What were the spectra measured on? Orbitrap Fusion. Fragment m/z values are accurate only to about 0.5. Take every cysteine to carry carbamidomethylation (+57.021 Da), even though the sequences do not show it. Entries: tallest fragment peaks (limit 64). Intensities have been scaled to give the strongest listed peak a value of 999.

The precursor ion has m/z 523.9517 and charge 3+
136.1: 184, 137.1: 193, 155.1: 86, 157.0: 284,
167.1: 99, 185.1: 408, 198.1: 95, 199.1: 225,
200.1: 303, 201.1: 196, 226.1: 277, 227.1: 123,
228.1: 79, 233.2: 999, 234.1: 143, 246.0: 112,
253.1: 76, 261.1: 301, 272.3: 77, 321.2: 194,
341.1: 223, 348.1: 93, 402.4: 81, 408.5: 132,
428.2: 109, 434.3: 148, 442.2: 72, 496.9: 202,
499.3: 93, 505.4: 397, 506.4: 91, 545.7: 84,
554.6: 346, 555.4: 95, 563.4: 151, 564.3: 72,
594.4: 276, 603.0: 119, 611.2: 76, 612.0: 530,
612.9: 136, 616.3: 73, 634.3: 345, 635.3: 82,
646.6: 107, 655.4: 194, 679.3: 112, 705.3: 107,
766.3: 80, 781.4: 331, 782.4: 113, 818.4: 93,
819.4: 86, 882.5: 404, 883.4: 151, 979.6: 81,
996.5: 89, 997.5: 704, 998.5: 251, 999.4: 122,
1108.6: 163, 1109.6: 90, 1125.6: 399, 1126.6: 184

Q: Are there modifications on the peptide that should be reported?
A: Yes, list a heavy SILAC label on K12 and a heavy SILAC label on R13.

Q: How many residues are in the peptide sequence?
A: 13 residues long.

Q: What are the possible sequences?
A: FLSPQDTFEALK(+8.01)R(+10.01)
Posterior probability: 0.99

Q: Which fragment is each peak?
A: y1-H2O (167.1); y1 (185.1); a2 (233.2); y4^2 (253.1); b2 (261.1); y2 (321.2); b3 (348.1); y10^3 (408.5); y3 (434.3); y7^2 (442.2); y8^2 (499.3); y4 (505.4); y4 iso1 (506.4); y9^2 (563.4); y10-H2O^2 (603.0); y10^2 (612.0); y5 (634.3); y5 iso1 (635.3); y11^2 (655.4); y6 (781.4); y6 iso1 (782.4); y7 (882.5); y7 iso1 (883.4); y8 (997.5); y8 iso1 (998.5); y9 (1125.6); y9 iso1 (1126.6)

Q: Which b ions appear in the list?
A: b2 and b3.

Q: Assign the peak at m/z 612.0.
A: The ion observed at m/z 612.0 is y10^2. It represents the last 10 residues (PQDTFEALKR), charge 2+.

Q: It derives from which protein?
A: RNA-binding protein 12 (RBM12, Q9NTZ6), residues 350 to 362.

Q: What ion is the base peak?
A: The ion observed at m/z 233.2 is a2. It represents the first 2 residues (FL), charge 1+, minus CO.